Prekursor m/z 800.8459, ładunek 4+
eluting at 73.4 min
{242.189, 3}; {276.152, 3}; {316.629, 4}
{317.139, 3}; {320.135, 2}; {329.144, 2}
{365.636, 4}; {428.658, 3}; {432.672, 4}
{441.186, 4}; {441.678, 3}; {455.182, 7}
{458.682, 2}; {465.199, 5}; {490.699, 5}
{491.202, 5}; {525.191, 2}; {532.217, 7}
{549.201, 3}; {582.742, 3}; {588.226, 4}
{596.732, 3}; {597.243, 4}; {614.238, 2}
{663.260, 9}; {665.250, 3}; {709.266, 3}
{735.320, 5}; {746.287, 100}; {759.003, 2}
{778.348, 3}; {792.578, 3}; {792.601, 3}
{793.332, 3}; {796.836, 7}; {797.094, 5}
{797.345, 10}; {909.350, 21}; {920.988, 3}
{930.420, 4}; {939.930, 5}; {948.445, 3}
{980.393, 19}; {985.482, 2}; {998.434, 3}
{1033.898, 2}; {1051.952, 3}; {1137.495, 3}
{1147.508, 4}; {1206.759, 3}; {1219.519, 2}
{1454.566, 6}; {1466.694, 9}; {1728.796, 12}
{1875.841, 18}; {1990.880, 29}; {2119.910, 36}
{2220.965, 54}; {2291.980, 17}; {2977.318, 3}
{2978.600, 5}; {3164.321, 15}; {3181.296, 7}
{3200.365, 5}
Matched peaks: y2 at 276.152, y11 at 1466.694, y13 at 1728.796, y14 at 1875.841, y15 at 1990.880, y16 at 2119.910, y17 at 2220.965, y18 at 2291.980, b2 at 317.139, b6 at 746.287, b7 at 909.350, b7²⁺ at 455.182, b8 at 980.393, b8²⁺ at 490.699, b11²⁺ at 663.260, y7-NH3 at 930.420, y16-NH3²⁺ at 1051.952, y18-H2O²⁺ at 1137.495, y19-NH3²⁺ at 1219.519, b5-NH3 at 614.238, b9-H2O²⁺ at 532.217, b10-H2O²⁺ at 596.732, b12-H2O at 1454.566, b16-NH3²⁺ at 1033.898, int. AEQ at 329.144, int. YATE at 465.199, b8²⁺ 13C at 491.202
Candidate: C[Carbamidomethyl]RAENDYATEDFMMWYVAEQREEEK
Posterior probability: 90%
Modified residues: carbamidomethylation on C1
Formula: C136H198N36O48S3
Calculated mass: 3199.3321 Da
Intensity explained: 72%
Backbone bonds with an ion: 10 of 24
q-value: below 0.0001
Precursor neutral mass: 3199.354 Da

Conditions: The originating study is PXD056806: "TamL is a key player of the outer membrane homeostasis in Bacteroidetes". Sampled organism(s): Flavobacterium johnsoniae. Recorded for this sample: medium: CYE medium. Digestion enzyme: trypsin. MS/MS acquired on timsTOF Pro.